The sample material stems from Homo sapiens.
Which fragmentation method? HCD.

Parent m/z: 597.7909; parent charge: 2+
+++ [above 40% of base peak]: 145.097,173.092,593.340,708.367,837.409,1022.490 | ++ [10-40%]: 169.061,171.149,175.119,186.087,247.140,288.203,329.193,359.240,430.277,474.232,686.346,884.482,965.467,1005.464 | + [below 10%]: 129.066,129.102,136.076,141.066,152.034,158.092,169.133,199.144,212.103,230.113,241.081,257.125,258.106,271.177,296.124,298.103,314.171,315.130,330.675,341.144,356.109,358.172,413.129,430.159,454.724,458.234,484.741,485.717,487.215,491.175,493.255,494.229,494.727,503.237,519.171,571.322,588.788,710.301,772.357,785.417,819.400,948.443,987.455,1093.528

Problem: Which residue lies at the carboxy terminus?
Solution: Arginine, written R.

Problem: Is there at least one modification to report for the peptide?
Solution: No.

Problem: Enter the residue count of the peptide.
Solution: 11 residues long.

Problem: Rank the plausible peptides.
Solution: TAGQEDYAAIR
Probability correct: 0.99

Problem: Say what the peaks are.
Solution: internal AG = 129.066, immonium Y = 136.076, a2 = 145.097, y1-NH3 = 158.092, b2 = 173.092, y1 = 175.119, internal GQ = 186.087, b3-H2O = 212.103, b3 = 230.113, internal AGQ = 257.125, internal QE = 258.106, y2-NH3 = 271.177, y2 = 288.203, internal GQE = 315.130, b4-NH3 = 341.144, b4 = 358.172, y3 = 359.240, internal GQED = 430.159, y4 = 430.277, y8-H2O²⁺ = 474.232, b5 = 487.215, y9-NH3²⁺ = 503.237, parent-H2O²⁺ = 588.788, y5 = 593.340, y6 = 708.367, y7-H2O = 819.400, y7 = 837.409, y8-NH3 = 948.443, y8 = 965.467, y9-NH3 = 1005.464, y9 = 1022.490, y10 = 1093.528

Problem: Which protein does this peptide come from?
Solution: Ras-related protein Ral-A (RALA, P11233), residues 69 to 79 (shared; other genes: 1).

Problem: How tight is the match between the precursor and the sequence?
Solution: By calculation the m/z is 597.7911, which means an error of -0.3 ppm.

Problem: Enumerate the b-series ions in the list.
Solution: b2, b3, b4 and b5.

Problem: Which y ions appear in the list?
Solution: y1, y2, y3, y4, y5, y6, y7, y8, y9 and y10.